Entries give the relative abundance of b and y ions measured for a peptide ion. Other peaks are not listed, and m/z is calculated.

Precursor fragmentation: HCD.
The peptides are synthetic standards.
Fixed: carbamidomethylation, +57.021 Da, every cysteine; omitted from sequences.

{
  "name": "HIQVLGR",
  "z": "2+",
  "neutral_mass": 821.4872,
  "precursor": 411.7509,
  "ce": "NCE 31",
  "ms2": [[685.436, 66, "y6"], [648.383, 1, "b6"], [591.361, 1, "b5"], [572.352, 100, "y5"], [478.277, 3, "b4"], [444.293, 16, "y4"], [379.209, 3, "b3"], [345.224, 6, "y3"], [343.221, 1, "y6++"], [251.150, 32, "b2"], [232.140, 3, "y2"], [175.119, 14, "y1"]]
}

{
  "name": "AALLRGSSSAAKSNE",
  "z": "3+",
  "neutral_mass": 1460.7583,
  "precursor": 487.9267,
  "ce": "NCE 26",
  "ms2": [[985.543, 1, "b11"], [937.422, 1, "y10"], [914.505, 1, "b10"], [843.468, 5, "b9"], [793.369, 2, "y8"], [756.436, 4, "b8"], [706.337, 5, "y7"], [695.868, 22, "y14++"], [669.404, 3, "b7"], [660.349, 100, "y13++"], [657.860, 3, "b14++"], [619.305, 11, "y6"], [603.807, 42, "y12++"], [600.838, 1, "b13++"], [582.372, 1, "b6"], [557.322, 1, "b12++"], [548.267, 16, "y5"], [547.265, 8, "y11++"], [525.351, 1, "b5"], [493.275, 1, "b11++"], [477.230, 5, "y4"], [457.756, 1, "b10++"], [422.238, 2, "b9++"], [397.188, 1, "y8++"], [378.722, 1, "b8++"], [369.250, 1, "b4"], [353.672, 3, "y7++"], [349.135, 2, "y3"], [335.206, 1, "b7++"], [310.156, 2, "y6++"], [291.690, 1, "b6++"], [274.637, 1, "y5++"], [263.179, 1, "b5++"], [262.103, 1, "y2"], [256.166, 5, "b3"], [148.060, 3, "y1"], [143.081, 20, "b2"]]
}

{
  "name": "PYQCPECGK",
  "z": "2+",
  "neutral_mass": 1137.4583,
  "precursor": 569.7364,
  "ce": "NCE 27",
  "ms2": [[1041.413, 61, "y8"], [992.360, 2, "b8"], [935.339, 3, "b7"], [878.349, 100, "y7"], [775.308, 7, "b6"], [750.291, 86, "y6"], [590.260, 79, "y5"], [549.213, 24, "b4"], [521.210, 32, "y8++"], [493.208, 5, "y4"], [439.678, 12, "y7++"], [389.182, 44, "b3"], [375.649, 1, "y6++"], [364.165, 23, "y3"], [295.634, 2, "y5++"], [261.123, 68, "b2"], [204.134, 10, "y2"], [147.113, 4, "y1"]]
}

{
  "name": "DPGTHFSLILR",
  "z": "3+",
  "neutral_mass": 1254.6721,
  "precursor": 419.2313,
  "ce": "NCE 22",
  "ms2": [[885.531, 1, "y7"], [855.400, 1, "b8"], [748.472, 8, "y6"], [742.315, 2, "b7"], [655.283, 1, "b6"], [601.403, 18, "y5"], [570.830, 17, "y10++"], [541.287, 3, "b10++"], [522.303, 100, "y9++"], [514.371, 13, "y4"], [508.215, 5, "b5"], [493.793, 8, "y8++"], [443.269, 14, "y7++"], [428.203, 2, "b8++"], [401.287, 23, "y3"], [374.739, 4, "y6++"], [371.661, 4, "b7++"], [371.156, 1, "b4"], [328.145, 2, "b6++"], [301.205, 1, "y5++"], [288.203, 15, "y2"], [270.108, 2, "b3"], [257.689, 2, "y4++"], [254.611, 2, "b5++"], [213.087, 9, "b2"], [201.147, 3, "y3++"], [175.119, 3, "y1"], [144.605, 1, "y2++"]]
}

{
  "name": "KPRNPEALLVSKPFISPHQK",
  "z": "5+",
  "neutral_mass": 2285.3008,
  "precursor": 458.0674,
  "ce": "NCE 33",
  "ms2": [[1168.647, 4, "y10"], [1118.668, 4, "b10"], [1019.600, 10, "b9"], [953.520, 65, "y8"], [906.516, 23, "b8"], [856.468, 25, "y7"], [793.432, 13, "b7"], [747.446, 4, "y13++"], [722.394, 5, "b6"], [709.399, 36, "y6"], [690.904, 18, "y12++"], [634.362, 20, "y11++"], [603.354, 8, "b11++"], [596.315, 42, "y5"], [584.827, 14, "y10++"], [559.838, 11, "b10++"], [541.311, 11, "y9++"], [510.303, 70, "b9++"], [509.283, 71, "y4"], [496.299, 23, "b4"], [477.621, 4, "b13+++"], [477.264, 57, "y8++"], [453.761, 100, "b8++"], [428.737, 6, "y7++"], [412.230, 47, "y3"], [397.219, 42, "b7++"], [390.221, 5, "y10+++"], [361.701, 18, "b6++"], [318.512, 31, "y8+++"], [298.661, 6, "y5++"], [275.171, 20, "y2"], [255.145, 13, "y4++"], [226.155, 2, "b2"], [147.113, 18, "y1"]]
}